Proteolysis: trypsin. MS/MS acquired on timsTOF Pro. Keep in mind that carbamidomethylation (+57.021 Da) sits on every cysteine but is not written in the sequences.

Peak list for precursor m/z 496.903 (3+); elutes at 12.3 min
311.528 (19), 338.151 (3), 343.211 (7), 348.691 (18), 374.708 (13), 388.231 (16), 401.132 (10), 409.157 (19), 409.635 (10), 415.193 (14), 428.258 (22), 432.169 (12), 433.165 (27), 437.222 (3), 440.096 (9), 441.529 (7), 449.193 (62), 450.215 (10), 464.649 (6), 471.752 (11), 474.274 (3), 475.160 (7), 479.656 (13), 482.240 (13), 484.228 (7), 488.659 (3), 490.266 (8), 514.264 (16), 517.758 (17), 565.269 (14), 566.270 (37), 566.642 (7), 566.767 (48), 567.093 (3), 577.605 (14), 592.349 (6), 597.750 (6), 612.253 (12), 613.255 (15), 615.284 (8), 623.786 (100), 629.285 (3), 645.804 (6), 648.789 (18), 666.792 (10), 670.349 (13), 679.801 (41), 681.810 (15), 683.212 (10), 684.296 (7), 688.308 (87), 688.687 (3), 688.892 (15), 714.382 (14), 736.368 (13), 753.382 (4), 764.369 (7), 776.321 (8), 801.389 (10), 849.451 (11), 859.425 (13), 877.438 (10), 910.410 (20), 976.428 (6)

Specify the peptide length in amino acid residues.
11 residues long.

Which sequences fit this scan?
LEDRVTYYCNR, probability 0.99

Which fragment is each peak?
348.691 [b6-H2O++], 432.169 [y3-NH3+], 449.193 [y3+], 514.264 [b4+], 566.270 [y8++], 566.767 [y8++ isotope], 612.253 [y4+], 615.284 [y9-NH3++], 623.786 [y9++], 648.789 [b10-H2O++], 679.801 [y10-NH3++], 688.308 [y10++], 714.382 [b6+], 849.451 [a7+], 859.425 [b7-H2O+], 877.438 [b7+]

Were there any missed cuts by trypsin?
1 (after R4).

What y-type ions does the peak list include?
y3, y4, y8, y9 and y10.